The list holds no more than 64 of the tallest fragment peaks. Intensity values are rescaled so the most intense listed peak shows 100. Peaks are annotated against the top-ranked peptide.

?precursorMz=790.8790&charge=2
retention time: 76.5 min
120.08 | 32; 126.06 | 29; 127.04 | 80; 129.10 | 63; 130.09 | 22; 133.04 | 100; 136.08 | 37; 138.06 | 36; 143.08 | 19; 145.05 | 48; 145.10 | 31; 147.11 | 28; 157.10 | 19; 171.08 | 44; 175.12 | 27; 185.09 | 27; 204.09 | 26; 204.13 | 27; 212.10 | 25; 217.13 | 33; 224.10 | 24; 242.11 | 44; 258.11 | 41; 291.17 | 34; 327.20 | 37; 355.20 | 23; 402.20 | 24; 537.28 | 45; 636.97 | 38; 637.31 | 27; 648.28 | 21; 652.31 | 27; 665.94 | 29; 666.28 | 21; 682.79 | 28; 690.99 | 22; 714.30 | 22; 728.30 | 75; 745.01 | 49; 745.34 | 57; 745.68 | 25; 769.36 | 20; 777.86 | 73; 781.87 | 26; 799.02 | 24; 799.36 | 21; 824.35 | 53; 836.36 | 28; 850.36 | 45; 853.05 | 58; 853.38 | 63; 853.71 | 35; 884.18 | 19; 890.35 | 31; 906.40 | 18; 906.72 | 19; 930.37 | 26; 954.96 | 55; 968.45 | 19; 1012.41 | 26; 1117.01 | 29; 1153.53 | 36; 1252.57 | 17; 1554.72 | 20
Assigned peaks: Imm-C(cam) (133.04) | y1-H2O (129.10) | Imm-Y (136.08) | y3 (291.17) | a2 (145.10) | y1 (147.11) | y2 (204.13) | precursor-H2O++ (781.87) | b3-H2O (212.10) | y1-NH3 (130.09) | y11 (1252.57)
Likeliest peptide: ATGVC(cam)HTDAYTLSGK
P(correct): 0.70
Other candidates: none of these 0.30
Neutral mass: 1579.743 Da

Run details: The sample material stems from Bombyx mori. Silkworm proteins, HILIC-enriched and trypsin-digested in solution (or gel bands in-gel digested), run on an Ultimate 3000 nano-HPLC with PepMap precolumn and a Q Exactive HF by LC-MS/MS. The sample: extract: HILIC glycopeptide enrichment, trypsin in-solution digest. The proteins had been digested by trypsin. Run on Q Exactive HF, fragmented with HCD.